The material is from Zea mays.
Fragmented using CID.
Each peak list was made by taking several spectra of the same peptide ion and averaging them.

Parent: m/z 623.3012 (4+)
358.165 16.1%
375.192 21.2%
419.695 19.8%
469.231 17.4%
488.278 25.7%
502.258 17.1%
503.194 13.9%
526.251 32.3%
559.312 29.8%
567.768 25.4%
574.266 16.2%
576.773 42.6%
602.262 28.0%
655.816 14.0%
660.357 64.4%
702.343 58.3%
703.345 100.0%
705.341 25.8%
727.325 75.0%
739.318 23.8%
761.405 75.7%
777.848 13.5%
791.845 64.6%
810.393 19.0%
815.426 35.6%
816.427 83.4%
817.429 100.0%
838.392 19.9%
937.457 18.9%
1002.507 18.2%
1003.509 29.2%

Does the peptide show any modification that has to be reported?
Yes, record carbamidomethylation on C4.

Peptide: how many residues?
Peptide length = 21 residues.

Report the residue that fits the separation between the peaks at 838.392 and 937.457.
Here the gap is 99.065, a match for valine (V) with its residue mass of 99.068.

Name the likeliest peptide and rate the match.
RDAC[+57.0215]VHVVNTWDEFTTALNNK (0.99)

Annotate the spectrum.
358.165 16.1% y3-NH3
375.192 21.2% y3
419.695 19.8% b7++
469.231 17.4% b8++
488.278 25.7% y4
502.258 17.1% unassigned
503.194 13.9% b4
526.251 32.3% b9++
559.312 29.8% y5
567.768 25.4% b10-H2O++
574.266 16.2% a5
576.773 42.6% b10++
602.262 28.0% b5
655.816 14.0% unassigned
660.357 64.4% y6
702.343 58.3% unassigned
703.345 100.0% unassigned
705.341 25.8% unassigned
727.325 75.0% b12++
739.318 23.8% b6
761.405 75.7% y7
777.848 13.5% unassigned
791.845 64.6% b13++
810.393 19.0% a7
815.426 35.6% unassigned
816.427 83.4% unassigned
817.429 100.0% unassigned
838.392 19.9% b7
937.457 18.9% b8
1002.507 18.2% unassigned
1003.509 29.2% unassigned

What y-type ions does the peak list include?
y3, y4, y5, y6 and y7.